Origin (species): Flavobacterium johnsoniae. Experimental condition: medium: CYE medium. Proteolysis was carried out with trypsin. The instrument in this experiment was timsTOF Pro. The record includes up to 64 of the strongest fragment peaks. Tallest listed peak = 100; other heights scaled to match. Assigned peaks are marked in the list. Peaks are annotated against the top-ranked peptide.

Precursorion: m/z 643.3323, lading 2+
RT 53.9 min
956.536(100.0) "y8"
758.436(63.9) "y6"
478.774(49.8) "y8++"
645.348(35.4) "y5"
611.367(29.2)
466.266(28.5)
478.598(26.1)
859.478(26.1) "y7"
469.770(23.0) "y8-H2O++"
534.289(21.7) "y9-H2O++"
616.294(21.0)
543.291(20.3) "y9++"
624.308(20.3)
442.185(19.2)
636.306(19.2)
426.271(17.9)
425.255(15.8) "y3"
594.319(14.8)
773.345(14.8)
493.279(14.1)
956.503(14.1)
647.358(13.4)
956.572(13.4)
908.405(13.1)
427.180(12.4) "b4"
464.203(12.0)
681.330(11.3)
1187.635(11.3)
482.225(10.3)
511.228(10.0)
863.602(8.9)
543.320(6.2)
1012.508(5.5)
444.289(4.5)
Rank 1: EAEPTIGYIHR
P(correct): 0.99
Mods: none | Elemental formula: C57H88N16O18 | Precursor mass error: +3.0 ppm | Share of listed intensity explained: 51% | Backbone bonds with an ion: 6 of 10 | Protein match: NADH-quinone oxidoreductase subunit D (nuoD, A5FKI7) | Species: Flavobacterium johnsoniae | Stretches of unproven order: E1-A2, G7-Y8, I9-R11